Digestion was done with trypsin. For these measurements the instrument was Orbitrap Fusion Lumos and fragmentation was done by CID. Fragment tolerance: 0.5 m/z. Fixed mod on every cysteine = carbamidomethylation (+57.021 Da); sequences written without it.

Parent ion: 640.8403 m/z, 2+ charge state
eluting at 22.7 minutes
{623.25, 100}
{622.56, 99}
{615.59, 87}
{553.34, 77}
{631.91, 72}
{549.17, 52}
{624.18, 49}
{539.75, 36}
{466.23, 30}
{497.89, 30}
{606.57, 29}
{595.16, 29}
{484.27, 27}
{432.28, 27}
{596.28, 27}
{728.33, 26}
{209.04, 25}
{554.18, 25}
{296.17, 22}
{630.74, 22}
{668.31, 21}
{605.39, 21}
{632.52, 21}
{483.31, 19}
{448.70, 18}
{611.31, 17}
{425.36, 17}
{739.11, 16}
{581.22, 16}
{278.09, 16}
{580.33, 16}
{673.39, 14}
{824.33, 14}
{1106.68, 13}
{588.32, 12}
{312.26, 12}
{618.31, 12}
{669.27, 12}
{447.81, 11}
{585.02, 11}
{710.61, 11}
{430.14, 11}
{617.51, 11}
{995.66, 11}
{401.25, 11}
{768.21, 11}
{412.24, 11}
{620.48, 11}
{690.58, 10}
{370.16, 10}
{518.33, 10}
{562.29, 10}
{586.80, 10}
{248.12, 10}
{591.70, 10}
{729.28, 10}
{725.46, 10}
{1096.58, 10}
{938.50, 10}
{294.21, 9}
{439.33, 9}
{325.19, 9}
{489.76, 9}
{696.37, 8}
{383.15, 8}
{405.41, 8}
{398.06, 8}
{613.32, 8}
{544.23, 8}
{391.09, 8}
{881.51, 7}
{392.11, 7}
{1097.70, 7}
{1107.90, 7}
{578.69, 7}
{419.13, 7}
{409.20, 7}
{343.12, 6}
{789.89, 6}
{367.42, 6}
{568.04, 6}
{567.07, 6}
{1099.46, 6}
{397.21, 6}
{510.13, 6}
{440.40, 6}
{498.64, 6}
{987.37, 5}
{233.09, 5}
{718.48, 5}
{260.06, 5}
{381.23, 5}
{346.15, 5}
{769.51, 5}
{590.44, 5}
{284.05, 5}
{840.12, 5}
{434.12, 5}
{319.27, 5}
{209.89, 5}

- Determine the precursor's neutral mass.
  Using (m/z − 1.00728) × 2, the mass is 1279.666 Da.

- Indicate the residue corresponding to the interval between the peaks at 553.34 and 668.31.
  The gap amounts to 114.97; the matching residue is aspartate (D) at residue mass 115.03.

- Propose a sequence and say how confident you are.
  #1 ALTGGGGVDGAIHR, probability 99%

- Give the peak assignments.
  * 294.21 = y2-H2O
* 312.26 = y2
* 325.19 = b4-H2O
* 343.12 = b4
* 425.36 = y3
* 439.33 = b6-H2O
* 539.75 = y12-H2O 2+
* 549.17 = y12 2+
* 553.34 = y5
* 554.18 = y5 iso1
* 605.39 = y13 2+
* 613.32 = b8
* 631.91 = precursor-H2O 2+
* 668.31 = y6
* 669.27 = y6 iso1
* 728.33 = b9
* 729.28 = b9 iso1
* 824.33 = y8
* 881.51 = y9
* 938.50 = y10
* 995.66 = y11
* 1096.58 = y12
* 1097.70 = y12 iso1
* 1106.68 = b13

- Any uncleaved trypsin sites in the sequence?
  No.

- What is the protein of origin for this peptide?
  RNase III inhibitor (H641_08737, U1GAK2), residues 28 to 41.